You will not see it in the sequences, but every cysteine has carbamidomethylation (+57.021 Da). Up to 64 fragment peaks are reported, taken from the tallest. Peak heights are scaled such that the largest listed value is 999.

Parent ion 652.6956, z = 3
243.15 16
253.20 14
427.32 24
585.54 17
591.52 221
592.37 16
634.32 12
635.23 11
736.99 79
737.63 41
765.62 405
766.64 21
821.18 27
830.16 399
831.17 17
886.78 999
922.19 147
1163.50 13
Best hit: LALEGPLVSIDEMEAIKK
Estimated probability: 90%
Formula: C87H150N20O28S | Theoretical neutral mass: 1955.0649 Da | Cleavages seen: 6 of 17
Peak annotations:
1163.50 y10
736.99 y13++
765.62 y14++
830.16 y15++
886.78 y16++
591.52 y16+++
922.19 y17++
427.32 b4
821.18 y15-H2O++

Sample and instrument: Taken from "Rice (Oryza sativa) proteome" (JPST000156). Biological source: Oryza sativa. Conditions of this sample: material: undifferentiated cultured cells; extract: tryptic digest. The digest was prepared with trypsin. The instrument was LTQ Orbitrap. Fragments were measured at unit resolution, so match them within 0.5 m/z.